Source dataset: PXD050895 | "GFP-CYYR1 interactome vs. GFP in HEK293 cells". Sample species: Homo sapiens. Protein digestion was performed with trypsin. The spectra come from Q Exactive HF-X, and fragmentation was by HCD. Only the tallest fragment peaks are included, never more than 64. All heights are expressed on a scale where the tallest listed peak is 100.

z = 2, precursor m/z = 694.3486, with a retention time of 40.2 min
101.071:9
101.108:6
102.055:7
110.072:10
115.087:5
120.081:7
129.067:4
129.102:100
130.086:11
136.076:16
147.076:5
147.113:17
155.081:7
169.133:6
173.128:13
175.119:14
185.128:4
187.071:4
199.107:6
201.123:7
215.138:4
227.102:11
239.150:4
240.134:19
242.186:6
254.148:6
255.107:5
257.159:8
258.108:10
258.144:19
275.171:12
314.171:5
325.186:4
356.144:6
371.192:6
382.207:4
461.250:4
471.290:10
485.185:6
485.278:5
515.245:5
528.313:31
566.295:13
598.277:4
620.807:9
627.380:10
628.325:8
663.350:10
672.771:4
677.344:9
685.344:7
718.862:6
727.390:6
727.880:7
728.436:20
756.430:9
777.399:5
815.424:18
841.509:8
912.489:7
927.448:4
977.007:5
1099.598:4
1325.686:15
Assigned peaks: 175.119 is y1 | 461.250 is y4 | 566.295 is y10^2+ | 927.448 is b8 | 598.277 is b11-H2O^2+ | 685.344 is prec-H2O^2+ | 102.055 is imm. E
Potential peptides:
* (+42.01)-VDRLANSEANTR 0.65
* TLATEHEALM(+15.99)QK 0.10
More than one peptide fits the precursor and some of the fragments.
Observed mass: 1386.683 Da
Apparently also in the isolation window: KEAGELKPEEEITVGPVQK/3 at m/z 694.37, with 147.113 is y1 | 258.144 is b2 | 275.171 is y2 | 471.290 is y4 | 515.245 is b5 | 528.313 is y5 | 627.380 is y6 | 628.325 is b6 | 756.430 is b7 | 841.509 is y8 | 1099.598 is y10